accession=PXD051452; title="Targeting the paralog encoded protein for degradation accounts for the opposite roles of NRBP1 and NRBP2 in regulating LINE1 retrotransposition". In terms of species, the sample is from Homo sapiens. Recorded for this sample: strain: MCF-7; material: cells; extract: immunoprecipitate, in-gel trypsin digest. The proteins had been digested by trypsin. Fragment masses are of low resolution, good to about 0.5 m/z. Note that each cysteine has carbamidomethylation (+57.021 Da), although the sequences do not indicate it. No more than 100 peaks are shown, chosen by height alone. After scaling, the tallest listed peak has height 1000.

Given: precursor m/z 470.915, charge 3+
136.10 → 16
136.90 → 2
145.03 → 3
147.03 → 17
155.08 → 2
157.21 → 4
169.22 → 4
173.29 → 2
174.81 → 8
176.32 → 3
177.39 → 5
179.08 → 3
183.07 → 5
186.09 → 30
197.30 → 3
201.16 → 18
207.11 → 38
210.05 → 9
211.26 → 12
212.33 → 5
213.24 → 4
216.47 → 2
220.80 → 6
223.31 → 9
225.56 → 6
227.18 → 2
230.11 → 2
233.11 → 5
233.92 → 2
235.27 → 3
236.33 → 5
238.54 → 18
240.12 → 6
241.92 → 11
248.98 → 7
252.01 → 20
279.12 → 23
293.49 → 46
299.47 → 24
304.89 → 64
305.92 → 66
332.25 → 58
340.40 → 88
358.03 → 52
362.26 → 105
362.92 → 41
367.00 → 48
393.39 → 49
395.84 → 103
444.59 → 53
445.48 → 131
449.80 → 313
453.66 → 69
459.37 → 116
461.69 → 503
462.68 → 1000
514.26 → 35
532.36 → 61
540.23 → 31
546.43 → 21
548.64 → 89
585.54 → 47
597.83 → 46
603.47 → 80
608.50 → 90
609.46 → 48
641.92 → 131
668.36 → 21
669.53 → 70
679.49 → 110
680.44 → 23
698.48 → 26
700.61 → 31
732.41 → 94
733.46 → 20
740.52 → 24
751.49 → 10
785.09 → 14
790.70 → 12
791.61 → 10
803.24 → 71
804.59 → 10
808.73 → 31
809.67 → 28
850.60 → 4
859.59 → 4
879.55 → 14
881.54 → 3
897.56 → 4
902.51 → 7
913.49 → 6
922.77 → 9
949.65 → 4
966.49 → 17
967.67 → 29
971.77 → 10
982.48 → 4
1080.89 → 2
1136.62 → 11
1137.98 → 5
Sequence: [Delta:H(2)C(2)]-M[Oxidation]KETAEAYLGKK
How sure: high
Alternatives: n/a
Modifications: an acetaldehyde adduct on the N-terminus and oxidation on M1
Matched intensity: 24%
Bonds covered: 6 of 11
Protein: Endoplasmic reticulum chaperone BiP (HSPA5, P11021)
Location: 153-164
Peak identities: 304.89 y5++, 332.25 y3, 340.40 y6++, 367.00 b6++, 393.39 b7-H2O++, 395.84 y7-H2O++, 445.48 y4, 514.26 b4-H2O, 532.36 b4, 546.43 y10-H2O++, 603.47 b5, 608.50 y5, 609.46 y5 isotope, 679.49 y6, 680.44 y6 isotope, 732.41 b6, 733.46 b6 isotope